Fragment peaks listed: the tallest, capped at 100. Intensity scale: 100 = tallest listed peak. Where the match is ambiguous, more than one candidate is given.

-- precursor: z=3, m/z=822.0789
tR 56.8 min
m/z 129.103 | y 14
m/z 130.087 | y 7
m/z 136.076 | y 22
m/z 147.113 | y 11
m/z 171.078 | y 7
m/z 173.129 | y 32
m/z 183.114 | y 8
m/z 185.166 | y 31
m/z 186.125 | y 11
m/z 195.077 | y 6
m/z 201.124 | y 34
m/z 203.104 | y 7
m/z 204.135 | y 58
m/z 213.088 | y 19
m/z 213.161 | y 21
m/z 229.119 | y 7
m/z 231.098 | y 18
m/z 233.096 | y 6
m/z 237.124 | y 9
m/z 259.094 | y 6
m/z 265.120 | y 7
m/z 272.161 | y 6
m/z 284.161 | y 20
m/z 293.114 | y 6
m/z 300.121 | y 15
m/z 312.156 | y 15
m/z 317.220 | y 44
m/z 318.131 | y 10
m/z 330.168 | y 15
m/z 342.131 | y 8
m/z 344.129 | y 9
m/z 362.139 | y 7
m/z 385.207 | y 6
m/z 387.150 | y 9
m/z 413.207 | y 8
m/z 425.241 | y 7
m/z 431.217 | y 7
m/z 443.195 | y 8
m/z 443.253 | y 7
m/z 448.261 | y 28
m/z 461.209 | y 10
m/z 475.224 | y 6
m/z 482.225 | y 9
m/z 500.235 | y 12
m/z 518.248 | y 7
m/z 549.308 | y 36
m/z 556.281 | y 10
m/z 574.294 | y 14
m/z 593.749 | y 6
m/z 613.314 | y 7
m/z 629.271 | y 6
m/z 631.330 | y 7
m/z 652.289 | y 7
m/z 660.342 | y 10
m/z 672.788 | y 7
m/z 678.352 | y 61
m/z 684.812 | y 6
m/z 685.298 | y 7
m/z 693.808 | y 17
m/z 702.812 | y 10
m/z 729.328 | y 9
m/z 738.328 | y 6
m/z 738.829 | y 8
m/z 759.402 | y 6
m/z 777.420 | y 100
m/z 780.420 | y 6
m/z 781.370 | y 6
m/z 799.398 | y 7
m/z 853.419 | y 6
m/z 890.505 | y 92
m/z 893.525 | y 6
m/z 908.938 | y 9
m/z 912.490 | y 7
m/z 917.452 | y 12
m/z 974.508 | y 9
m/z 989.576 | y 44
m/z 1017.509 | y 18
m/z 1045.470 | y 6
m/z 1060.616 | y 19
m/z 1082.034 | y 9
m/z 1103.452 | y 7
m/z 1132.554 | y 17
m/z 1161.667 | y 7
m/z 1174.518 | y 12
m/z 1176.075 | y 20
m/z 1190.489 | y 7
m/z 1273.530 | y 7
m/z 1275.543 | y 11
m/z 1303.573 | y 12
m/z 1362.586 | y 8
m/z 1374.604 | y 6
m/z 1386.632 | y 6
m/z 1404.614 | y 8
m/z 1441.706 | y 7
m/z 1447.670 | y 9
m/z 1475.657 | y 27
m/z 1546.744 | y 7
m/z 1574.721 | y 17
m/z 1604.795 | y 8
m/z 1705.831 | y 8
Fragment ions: 777.42 = y7, 890.51 = y8, 678.35 = y6, 204.14 = y2, 989.58 = y9, 317.22 = y3, 549.31 = y5, 201.12 = b2, 173.13 = a2, 185.17 = int VI-CO, 448.26 = y4, 1475.66 = b13, 136.08 = Y immonium, 213.16 = int VI, 284.16 = b3-H2O, 1176.08 = y21++, 1060.62 = y10, 213.09 = int TE-H2O, 231.10 = int TE, 1017.51 = y18++, 1574.72 = b14, 1132.55 = y20++, 300.12 = int STE-H2O, 330.17 = int ESI, 312.16 = int ESI-H2O, 129.10 = y1-H2O, 500.24 = b5-H2O, 1303.57 = b11, 917.45 = y16++, 1174.52 = b10, 147.11 = y1, 186.13 = y2-H2O, 660.34 = y6-H2O, 461.21 = int VETM, 318.13 = int STE, 908.94 = y16-NH3++, 1082.03 = y19++, 237.12 = int TY-CO, 344.13 = int ETM-H2O, 1447.67 = a13, 1705.83 = y15, 413.21 = b4-H2O, 183.11 = b2-H2O, 1404.61 = b12, 1604.80 = y14, 362.14 = int ETM, 229.12 = int VE, 203.10 = int TE-CO, 265.12 = int TY, 1161.67 = y11, 431.22 = b4, 443.25 = int IVET, 130.09 = y1-NH3, 518.25 = b5, 631.33 = b6, 272.16 = int TAV, 233.10 = int TM, 853.42 = y15++, 475.22 = int ETMI
Interpretation: ISTESIQTYEETAVIVETMIGK and a sodium ion in place of a proton (+21.982 Da), position not fixed by the fragments (90%)
From protein: Filensin (BFSP1, Q12934) | Position in protein: 631-652 | Protein's organism: Homo sapiens | Neutral mass: 2463.215 Da

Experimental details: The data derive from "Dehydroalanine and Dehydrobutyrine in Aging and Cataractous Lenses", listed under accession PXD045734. organism=Homo sapiens. Lens regions homogenized and split into water-soluble, urea-soluble and urea-insoluble fractions; reduced, alkylated, trypsin-digested, STAGE-tip cleaned; nanoLC C18 90-min gradient, Q Exactive Plus, data-dependent HCD MS/MS. Recorded for this sample: material: lens fiber cells; extract: urea-insoluble fraction; lens region: outer nucleus. Cleaved with trypsin. Fragmentation method: HCD.